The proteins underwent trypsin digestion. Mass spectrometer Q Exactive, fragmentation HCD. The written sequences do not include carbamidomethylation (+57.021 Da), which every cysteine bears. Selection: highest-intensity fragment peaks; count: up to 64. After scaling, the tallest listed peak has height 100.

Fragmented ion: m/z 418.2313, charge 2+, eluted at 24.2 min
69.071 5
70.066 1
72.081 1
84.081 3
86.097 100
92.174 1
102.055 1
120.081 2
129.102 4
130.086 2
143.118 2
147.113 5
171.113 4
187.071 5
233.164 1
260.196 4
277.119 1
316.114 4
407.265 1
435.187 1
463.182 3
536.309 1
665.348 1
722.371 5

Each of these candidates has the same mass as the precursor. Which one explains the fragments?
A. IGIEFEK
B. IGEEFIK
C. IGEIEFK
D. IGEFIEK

B, that is, IGEEFIK.

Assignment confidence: 0.99
Matched peaks: imm(K-NH3) 84.08; imm(L/I) 86.10; imm(E) 102.06; imm(F) 120.08; y1-H2O+ 129.10; y1-NH3+ 130.09; a2+ 143.12; y1+ 147.11; b2+ 171.11; internal GE 187.07; y2+ 260.20; internal EF 277.12; internal GEE 316.11; y3+ 407.27; internal GEEF 463.18; y4+ 536.31; y5+ 665.35; y6+ 722.37